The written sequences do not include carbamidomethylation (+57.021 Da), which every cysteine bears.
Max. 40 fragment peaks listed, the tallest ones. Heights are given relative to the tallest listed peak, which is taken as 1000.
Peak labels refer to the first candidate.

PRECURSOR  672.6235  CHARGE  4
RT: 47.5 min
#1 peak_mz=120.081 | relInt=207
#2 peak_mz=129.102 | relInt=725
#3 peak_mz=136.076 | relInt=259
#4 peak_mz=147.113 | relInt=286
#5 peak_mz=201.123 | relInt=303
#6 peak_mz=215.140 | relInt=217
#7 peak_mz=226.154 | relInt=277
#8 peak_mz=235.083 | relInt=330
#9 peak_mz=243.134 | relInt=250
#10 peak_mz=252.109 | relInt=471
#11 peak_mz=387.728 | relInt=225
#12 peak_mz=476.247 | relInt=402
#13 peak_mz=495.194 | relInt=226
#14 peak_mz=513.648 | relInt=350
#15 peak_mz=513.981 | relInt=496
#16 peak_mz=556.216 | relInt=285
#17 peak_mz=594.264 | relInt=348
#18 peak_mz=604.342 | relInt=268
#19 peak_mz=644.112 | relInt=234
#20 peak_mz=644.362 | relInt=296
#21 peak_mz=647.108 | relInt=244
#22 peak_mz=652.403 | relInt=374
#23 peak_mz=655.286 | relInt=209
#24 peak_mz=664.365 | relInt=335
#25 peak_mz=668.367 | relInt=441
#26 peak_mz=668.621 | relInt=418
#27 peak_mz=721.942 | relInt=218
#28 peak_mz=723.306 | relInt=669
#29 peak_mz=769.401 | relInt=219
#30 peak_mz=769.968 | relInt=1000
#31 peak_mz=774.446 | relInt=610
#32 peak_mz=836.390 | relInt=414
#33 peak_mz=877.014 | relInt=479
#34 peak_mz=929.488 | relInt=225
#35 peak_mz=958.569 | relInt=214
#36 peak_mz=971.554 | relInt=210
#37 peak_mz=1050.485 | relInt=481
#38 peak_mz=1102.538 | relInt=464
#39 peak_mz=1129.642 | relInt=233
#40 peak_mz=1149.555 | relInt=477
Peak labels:
147.11,y1
476.25,y5
604.34,y6
774.45,y8
387.73,y8++
958.57,y10
769.97,y15++
513.65,y15+++
877.01,y17++
644.11,y24++++
252.11,b2
495.19,b4
594.26,b5
723.31,b6
836.39,b7
1050.49,b9
1149.56,b10
129.10,y1-H2O
235.08,b2-NH3
668.37,prec-NH3++++
215.14,internal-EL-CO
226.15,internal-PK
243.13,internal-EL
652.40,internal-PKELLA
513.98,y15+++ M+1
644.36,y24++++ M+1
668.62,prec-NH3++++ M+1
Top candidate: NHENVELVDVPKELLALGLKASGNK (very strong, 99%)
Mods: none | Formula: C118H199N33O38 | Precursor mass error: -0.2 ppm | Observed mass: 2686.465 Da

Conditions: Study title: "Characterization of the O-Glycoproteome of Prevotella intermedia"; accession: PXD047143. Organism of origin: Prevotella intermedia ATCC 25611 = DSM 20706. Experimental condition: strain: ATCC 25611. For digestion, trypsin was used. Tandem mass spectra were obtained on Orbitrap Fusion Lumos.